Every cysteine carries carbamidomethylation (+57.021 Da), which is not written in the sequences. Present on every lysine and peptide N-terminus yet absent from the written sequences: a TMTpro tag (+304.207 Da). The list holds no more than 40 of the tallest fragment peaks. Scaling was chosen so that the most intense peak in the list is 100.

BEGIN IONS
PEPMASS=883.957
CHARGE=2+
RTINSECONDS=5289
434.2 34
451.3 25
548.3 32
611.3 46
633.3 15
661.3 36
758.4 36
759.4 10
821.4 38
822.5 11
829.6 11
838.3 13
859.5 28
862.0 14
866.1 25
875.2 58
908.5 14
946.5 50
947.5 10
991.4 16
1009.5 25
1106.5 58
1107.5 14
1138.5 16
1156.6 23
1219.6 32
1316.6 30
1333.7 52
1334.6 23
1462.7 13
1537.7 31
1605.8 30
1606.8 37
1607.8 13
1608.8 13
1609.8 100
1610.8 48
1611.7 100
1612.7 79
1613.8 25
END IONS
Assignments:
y1	451.3
y2	611.3
y3	758.4
y4	859.5
y5	946.5
y6	1106.5
y7	1219.6
y8	1333.7
b1	434.2
b2	548.3
b3	661.3
b4	821.4
b5	908.5
b6	1009.5
b7	1156.6
b8	1316.6
b6-H2O	991.4
b7-H2O	1138.5
a3	633.3
prec-H2O^2	875.2
y3 13C	759.4
b4 13C	822.5
y5 13C	947.5
y6 13C	1107.5
y8 13C	1334.6
Rank 1: ENLCSTFCK, probability 99%
Mods: only the fixed ones
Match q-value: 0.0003
Taxon: Bos taurus
Neutral mass: 1765.899 Da
Stretches of unproven order: none

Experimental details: Sample origin: Homo sapiens. Proteins were cut into peptides with trypsin. The peptide ions were fragmented by CID; the mass spectrometer was Q Exactive HF. Expect fragment mass errors of up to 0.5 m/z.